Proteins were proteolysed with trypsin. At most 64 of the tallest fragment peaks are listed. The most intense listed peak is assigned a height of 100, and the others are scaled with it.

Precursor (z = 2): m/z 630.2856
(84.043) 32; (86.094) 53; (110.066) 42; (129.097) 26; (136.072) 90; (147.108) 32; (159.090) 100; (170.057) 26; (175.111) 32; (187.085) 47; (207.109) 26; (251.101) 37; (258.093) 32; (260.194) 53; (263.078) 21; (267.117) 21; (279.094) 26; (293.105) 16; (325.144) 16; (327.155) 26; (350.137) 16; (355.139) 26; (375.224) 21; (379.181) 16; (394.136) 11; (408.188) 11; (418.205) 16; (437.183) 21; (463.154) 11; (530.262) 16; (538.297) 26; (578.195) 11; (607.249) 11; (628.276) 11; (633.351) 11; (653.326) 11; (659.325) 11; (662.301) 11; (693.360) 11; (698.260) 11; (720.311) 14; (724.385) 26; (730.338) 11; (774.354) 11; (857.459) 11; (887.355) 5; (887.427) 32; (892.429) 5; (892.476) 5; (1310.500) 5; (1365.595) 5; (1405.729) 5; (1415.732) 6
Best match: EGWYADYDLK [confident]
Molecular formula: C59H78N12O19
Monoisotopic mass: 1258.5506 Da
Error: +4.8 ppm
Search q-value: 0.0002
Measured neutral mass: 1258.557 Da
Order not fixed by the main ion series: E1-W3, Y4-A5
Identified fragments: immonium E-H2O = 84.043; immonium L/I = 86.094; y1 = 147.108; immonium W = 159.090; y2 = 260.194; y5++ = 327.155; int. YAD = 350.137; b3-H2O = 355.139; y3 = 375.224; y4 = 538.297; b5 = 607.249; y5 = 653.326; y7 = 887.427